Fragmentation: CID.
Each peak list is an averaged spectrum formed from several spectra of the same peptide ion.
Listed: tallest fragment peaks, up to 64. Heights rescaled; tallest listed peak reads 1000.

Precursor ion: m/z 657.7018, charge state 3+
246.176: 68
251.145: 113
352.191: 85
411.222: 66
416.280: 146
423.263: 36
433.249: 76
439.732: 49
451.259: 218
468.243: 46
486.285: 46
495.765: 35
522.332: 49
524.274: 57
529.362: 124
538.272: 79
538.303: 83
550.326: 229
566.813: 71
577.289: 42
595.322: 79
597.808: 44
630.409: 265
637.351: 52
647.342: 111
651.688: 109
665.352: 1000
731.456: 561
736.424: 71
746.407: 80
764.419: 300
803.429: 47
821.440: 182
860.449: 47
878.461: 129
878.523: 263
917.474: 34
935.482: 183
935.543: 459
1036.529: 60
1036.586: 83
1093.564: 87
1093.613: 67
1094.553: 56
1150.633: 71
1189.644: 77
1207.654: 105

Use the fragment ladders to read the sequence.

Charge 3+ and m/z 657.7018 put the neutral mass of the precursor at 1970.084 Da.

Start at 19.018 (water plus a proton) and follow the y series from the C-terminus:
y2 246.176: +227.158 = possibly A + R, or K + V (order not shown)
y4 416.280: +170.104 = possibly A + V, or G + L/I (order not shown)
y5 529.362: +113.082 = L/I
y6 630.409: +101.047 = T
y7 731.456: +101.047 = T
y8 878.523: +147.067 = F
y9 935.543: +57.020 = G
y10 1036.586: +101.043 = T
y11 1093.613: +57.027 = G
y12 1150.633: +57.020 = G
y13 1207.654: +57.021 = G
From the last y ion to the whole peptide (MH+): 763.44 = an unresolved gap

b ladder, read from the N-terminal end, beginning with a proton (1.007):
b2 251.145: +250.138 = possibly H + L/I (order not shown)
b3 352.191: +101.046 = T
b4 451.259: +99.068 = V
b5 550.326: +99.067 = V
b6 665.352: +115.026 = D
b7 764.419: +99.067 = V
b8 821.440: +57.021 = G
b9 878.461: +57.021 = G
b10 935.482: +57.021 = G
b11 1036.529: +101.047 = T

The steps fix <250.138>TVVDVGGGTGFTTL<170.104><227.158>, where a mass stands for residues that they leave open. L is written for L/I.

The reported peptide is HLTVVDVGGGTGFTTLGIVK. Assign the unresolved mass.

The gap of 250.138 is HL, calculated 250.143.
The gap of 170.104 is GI, calculated 170.106.
The gap of 227.158 is VK, calculated 227.163.
The peptide's calculated mass is 1970.084 Da.

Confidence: firm, 99%
Interpreted peaks:
| m/z | ion |
|---|---|
| 246.18 | y2+ |
| 251.15 | b2+ |
| 352.19 | b3+ |
| 411.22 | b8++ |
| 416.28 | y4+ |
| 423.26 | a4+ |
| 433.25 | b4-H2O+ |
| 439.73 | b9++ |
| 451.26 | b4+ |
| 468.24 | b10++ |
| 522.33 | a5+ |
| 529.36 | y5+ |
| 538.27 | b12-H2O++ |
| 538.30 | y11-H2O++ |
| 550.33 | b5+ |
| 566.81 | y12-H2O++ |
| 595.32 | y13-H2O++ |
| 630.41 | y6+ |
| 637.35 | a6+ |
| 647.34 | b6-H2O+ |
| 651.69 | parent-H2O+++ |
| 665.35 | b6+ |
| 731.46 | y7+ |
| 736.42 | a7+ |
| 746.41 | b7-H2O+ |
| 764.42 | b7+ |
| 803.43 | b8-H2O+ |
| 821.44 | b8+ |
| 860.45 | b9-H2O+ |
| 878.46 | b9+ |
| 878.52 | y8+ |
| 917.47 | b10-H2O+ |
| 935.48 | b10+ |
| 935.54 | y9+ |
| 1036.53 | b11+ |
| 1036.59 | y10+ |
| 1093.61 | y11+ |
| 1150.63 | y12+ |
| 1189.64 | y13-H2O+ |
| 1207.65 | y13+ |